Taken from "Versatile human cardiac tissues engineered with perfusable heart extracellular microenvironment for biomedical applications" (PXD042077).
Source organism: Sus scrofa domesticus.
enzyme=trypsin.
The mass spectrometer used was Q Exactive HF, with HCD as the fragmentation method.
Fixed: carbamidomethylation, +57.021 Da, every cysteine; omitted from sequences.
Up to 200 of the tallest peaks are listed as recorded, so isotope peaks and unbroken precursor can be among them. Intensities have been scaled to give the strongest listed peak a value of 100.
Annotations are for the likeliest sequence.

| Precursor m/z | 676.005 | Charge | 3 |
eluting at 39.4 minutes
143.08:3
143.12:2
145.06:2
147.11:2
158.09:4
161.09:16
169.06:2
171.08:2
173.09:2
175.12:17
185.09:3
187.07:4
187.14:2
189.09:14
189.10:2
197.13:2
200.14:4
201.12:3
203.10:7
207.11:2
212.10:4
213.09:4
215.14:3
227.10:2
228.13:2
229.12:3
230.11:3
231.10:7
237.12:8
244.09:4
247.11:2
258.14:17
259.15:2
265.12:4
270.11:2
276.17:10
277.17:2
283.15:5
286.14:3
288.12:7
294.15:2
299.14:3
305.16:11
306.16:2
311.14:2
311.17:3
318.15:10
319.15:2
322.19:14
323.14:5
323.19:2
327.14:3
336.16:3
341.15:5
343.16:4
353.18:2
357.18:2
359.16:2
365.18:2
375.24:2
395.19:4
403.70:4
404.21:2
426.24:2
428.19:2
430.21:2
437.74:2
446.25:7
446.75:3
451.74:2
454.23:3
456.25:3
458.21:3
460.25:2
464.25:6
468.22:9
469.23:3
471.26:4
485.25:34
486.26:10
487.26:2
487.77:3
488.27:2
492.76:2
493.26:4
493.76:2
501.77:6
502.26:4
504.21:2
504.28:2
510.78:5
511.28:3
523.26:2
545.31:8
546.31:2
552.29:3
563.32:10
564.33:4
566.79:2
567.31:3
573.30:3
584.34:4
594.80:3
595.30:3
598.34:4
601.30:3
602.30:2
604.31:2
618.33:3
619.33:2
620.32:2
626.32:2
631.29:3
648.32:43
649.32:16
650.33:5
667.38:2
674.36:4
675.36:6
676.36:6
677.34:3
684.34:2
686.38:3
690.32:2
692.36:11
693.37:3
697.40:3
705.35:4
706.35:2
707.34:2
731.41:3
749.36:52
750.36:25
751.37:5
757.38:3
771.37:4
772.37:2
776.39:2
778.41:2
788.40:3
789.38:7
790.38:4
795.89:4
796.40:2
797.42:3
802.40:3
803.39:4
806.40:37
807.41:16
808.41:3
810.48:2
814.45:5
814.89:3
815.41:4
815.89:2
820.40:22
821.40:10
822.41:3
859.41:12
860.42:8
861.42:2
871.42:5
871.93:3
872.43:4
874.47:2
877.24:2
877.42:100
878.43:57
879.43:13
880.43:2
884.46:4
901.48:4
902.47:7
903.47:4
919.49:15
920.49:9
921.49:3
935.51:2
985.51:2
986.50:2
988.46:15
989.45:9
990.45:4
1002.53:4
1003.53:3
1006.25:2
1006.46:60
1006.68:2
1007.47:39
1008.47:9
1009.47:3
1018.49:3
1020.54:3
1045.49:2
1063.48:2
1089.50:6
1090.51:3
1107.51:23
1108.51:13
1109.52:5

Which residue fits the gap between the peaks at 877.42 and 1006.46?
They sit 129.04 apart, and that matches glutamate (E) (residue mass 129.04).

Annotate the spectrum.
158.09: y1-17, 161.09: a2, 169.06: internal-EG-18, 171.08: b2-18, 173.09: internal-AT, 175.12: y1, 187.07: internal-EG, 187.14: internal-LT-28, 189.09: b2, 197.13: internal-LT-18, 200.14: internal-NL-28, 201.12: internal-VE-28, 203.10: internal-TE-28, 212.10: internal-GAT-18, 213.09: internal-TE-18, 215.14: internal-LT, 228.13: internal-NL, 229.12: internal-VE, 230.11: internal-GAT, 231.10: internal-TE, 237.12: internal-TY-28, 244.09: internal-EN, 247.11: internal-TY-18, 265.12: internal-TY, 270.11: internal-TEG-18, 276.17: internal-FK, 277.17: internal-FK M+1, 283.15: internal-YF-28, 288.12: internal-TEG, 299.14: internal-YY-28, 305.16: y2-17, 306.16: y2-17 M+1, 311.14: internal-YF, 318.15: b3-18, 319.15: b3-18 M+1, 322.19: y2, 323.19: y2 M+1, 327.14: internal-YY, 336.16: b3, 343.16: internal-VEN, 357.18: internal-ENL, 359.16: internal-TEGA, 375.24: internal-FKV, 395.19: b7-17^2+, 403.70: b7^2+, 404.21: b7^2+ M+1, 428.19: internal-TYY, 430.21: y7-18^2+, 451.74: b8-17^2+, 456.25: internal-VENL, 460.25: b8^2+, 464.25: b4, 468.22: y3-17, 469.23: y3-17 M+1, 471.26: internal-KVEN, 485.25: y3, 486.26: y3 M+1, 501.77: b9-18^2+, 502.26: b9-17^2+, 504.28: internal-FKVE, 510.78: b9^2+, 511.28: b9^2+ M+1, 545.31: b5-18, 546.31: b5-18 M+1, 563.32: b5, 564.33: b5 M+1, 594.80: b11-18^2+, 595.30: b11-18^2+ M+1, 631.29: y4-17, 648.32: y4, 649.32: y4 M+1, 650.33: y4 M+2, 674.36: b6-18, 692.36: b6, 693.37: b6 M+1, 749.36: y5, 750.36: y5 M+1, 751.37: y5 M+2, 778.41: a7, 788.40: b7-18, 789.38: b7-17, 790.38: b7-17 M+1, 802.40: y6-18, 806.40: b7, 807.41: b7 M+1, 808.41: b7 M+2, 820.40: y6, 821.40: y6 M+1, 822.41: y6 M+2, 859.41: y7-18, 860.42: y7-18 M+1, 861.42: y7-18 M+2, 877.42: y7, 878.43: y7 M+1, 879.43: y7 M+2, 880.43: y7 M+3, 901.48: b8-18, 902.47: b8-17, 903.47: b8-17 M+1, 919.49: b8, 920.49: b8 M+1, 921.49: b8 M+2, 988.46: y8-18, 989.45: y8-18 M+1, 990.45: y8-18 M+2, 1002.53: b9-18, 1003.53: b9-18 M+1, 1006.46: y8, 1007.47: y8 M+1, 1008.47: y8 M+2, 1009.47: y8 M+3, 1020.54: b9, 1089.50: y9-18, 1090.51: y9-18 M+1, 1107.51: y9, 1108.51: y9 M+1, 1109.52: y9 M+2

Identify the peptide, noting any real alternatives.
TSFKVENLTEGATYYFR
Match probability: 99%

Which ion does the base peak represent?
m/z 877.42 is labelled y7, which refers to the last 7 residues (GATYYFR), charge 1+.

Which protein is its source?
Titin (A0A480SN35), residues 18947 to 18963; it is shared, with other genes numbering 19.

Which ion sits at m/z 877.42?
The ion observed at m/z 877.42 is y7. It represents the last 7 residues (GATYYFR), charge 1+.